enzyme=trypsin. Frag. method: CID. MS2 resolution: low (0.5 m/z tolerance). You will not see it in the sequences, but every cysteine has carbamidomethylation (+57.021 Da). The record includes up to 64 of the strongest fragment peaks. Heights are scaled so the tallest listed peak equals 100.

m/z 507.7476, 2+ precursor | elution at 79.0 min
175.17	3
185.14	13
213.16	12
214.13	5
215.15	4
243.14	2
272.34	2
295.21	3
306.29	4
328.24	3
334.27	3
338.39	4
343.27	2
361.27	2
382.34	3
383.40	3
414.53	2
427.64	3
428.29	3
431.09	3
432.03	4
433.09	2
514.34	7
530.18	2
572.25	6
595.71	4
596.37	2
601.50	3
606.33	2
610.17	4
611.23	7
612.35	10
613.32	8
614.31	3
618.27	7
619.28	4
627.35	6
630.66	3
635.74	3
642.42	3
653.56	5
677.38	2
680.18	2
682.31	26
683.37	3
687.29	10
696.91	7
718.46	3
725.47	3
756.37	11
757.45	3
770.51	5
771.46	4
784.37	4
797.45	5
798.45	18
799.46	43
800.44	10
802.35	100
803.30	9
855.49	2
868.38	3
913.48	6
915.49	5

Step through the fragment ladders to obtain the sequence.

Charge 2+ and m/z 507.7476 put the neutral mass of the precursor at 1013.481 Da.

The y ladder begins at 19.018 (water plus a proton) and is read from the C-terminus:
y1 175.17: +156.15 = R
y ion 572.25: +397.08 = unidentified residues
y ion 687.29: +115.04 = D
y ion 802.35: +115.06 = D
y ion 915.49: +113.14 = L/I
Last y ion to MH+: 99.00 = V

b series | from N-terminus | start H+ (1.007):
b2 213.16: +212.15 = tentatively D + P, or L/I + V, order unknown
b3 328.24: +115.08 = D
b5 530.18: +201.94 = tentatively A + M, or D + S, or T + T, order unknown
b6 677.38: +147.20 = F
Gap between the last b ion and the whole peptide (MH+, less water): 319.10 = tentatively R + Y, order unknown

b 530.18 plus y 572.25 differs from the neutral mass plus two protons by 86.93 = S
b 677.38 plus y 175.17 differs from the neutral mass plus two protons by 162.95 = Y

It matches VIDDSFYR, which is 1013.482 Da by calculation. The masses do not tell L from I, so that choice is not read from the ladders.

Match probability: 99%
Ions assigned: 175.17 -> y1+; 572.25 -> y4+; 687.29 -> y5+; 802.35 -> y6+; 915.49 -> y7+; 213.16 -> b2+; 328.24 -> b3+; 530.18 -> b5+; 677.38 -> b6+; 784.37 -> y6-H2O+; 185.14 -> a2+; 803.30 -> y6+ 13C